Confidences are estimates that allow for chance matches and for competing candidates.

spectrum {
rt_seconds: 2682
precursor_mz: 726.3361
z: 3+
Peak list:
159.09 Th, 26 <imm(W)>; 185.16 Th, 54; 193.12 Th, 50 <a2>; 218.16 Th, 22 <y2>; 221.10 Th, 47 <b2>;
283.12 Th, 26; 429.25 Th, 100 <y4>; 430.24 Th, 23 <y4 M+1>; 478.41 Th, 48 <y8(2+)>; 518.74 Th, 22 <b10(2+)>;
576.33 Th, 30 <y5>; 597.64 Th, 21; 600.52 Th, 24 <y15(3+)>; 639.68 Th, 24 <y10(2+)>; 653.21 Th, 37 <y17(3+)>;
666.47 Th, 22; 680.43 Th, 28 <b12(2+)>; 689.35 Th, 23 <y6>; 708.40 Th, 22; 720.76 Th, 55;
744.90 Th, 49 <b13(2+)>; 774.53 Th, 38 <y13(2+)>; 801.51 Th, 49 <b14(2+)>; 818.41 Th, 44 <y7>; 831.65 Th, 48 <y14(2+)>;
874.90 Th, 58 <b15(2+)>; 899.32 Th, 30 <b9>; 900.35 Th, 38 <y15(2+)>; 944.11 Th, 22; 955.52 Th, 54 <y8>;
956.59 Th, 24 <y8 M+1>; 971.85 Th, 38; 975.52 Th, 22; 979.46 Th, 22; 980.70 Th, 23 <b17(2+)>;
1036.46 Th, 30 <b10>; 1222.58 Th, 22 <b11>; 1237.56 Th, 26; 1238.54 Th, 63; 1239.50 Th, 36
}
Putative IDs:
* GYASHNGPDHWHELFPNAK (secure)
PTMs: none
Calculated mass: 2175.9875 Da
Error: -0.5 ppm
Matched intensity: 70%
Cleavages seen: 12 of 18
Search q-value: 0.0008
From protein: Carbonic anhydrase 3 (CA3, P07451)
Protein positions: 6-24
Organism: Homo sapiens

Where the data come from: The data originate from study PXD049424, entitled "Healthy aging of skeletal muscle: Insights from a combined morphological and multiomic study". The material is from Homo sapiens. Experimental condition: material: skeletal muscle biopsy; clinical group: healthy (no neuromuscular disorder); extract: whole tissue protein lysate, tryptic digest. Cleaved with trypsin. For these measurements the instrument was Orbitrap Fusion Lumos and fragmentation was done by HCD. The fragment scans are low resolution (about ±0.5 m/z).